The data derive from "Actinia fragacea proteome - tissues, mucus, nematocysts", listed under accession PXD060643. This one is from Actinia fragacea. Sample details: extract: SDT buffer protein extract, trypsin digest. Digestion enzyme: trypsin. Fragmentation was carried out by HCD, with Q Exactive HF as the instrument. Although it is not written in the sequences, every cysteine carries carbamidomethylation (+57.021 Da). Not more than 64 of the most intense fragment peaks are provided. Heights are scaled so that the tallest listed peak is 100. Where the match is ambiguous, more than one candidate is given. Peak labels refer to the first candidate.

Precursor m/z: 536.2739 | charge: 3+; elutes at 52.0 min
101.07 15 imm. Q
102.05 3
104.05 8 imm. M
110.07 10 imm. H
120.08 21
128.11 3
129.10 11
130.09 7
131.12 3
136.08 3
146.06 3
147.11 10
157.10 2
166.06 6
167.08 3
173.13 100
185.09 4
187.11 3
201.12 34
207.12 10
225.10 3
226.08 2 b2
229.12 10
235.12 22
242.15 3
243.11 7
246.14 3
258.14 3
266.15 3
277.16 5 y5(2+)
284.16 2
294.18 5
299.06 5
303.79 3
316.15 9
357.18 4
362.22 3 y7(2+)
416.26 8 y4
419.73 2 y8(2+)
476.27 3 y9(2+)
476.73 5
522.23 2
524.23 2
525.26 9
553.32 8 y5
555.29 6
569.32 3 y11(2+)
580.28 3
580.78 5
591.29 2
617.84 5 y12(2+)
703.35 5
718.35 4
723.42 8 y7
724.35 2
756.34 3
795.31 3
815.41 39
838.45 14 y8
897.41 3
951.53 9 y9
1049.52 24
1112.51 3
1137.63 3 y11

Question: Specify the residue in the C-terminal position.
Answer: Arginine [R].

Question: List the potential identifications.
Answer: [Gln->pyro-Glu]-QNM[Oxidation]PSVIDGIHALGR (90%)

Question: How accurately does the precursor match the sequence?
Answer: The deviation from the calculated m/z of 536.2717 is +4.1 ppm.

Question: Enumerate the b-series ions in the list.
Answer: b2.

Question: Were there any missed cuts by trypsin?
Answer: No missed sites.

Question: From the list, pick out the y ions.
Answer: y4, y5, y7, y8, y9, y11 and y12.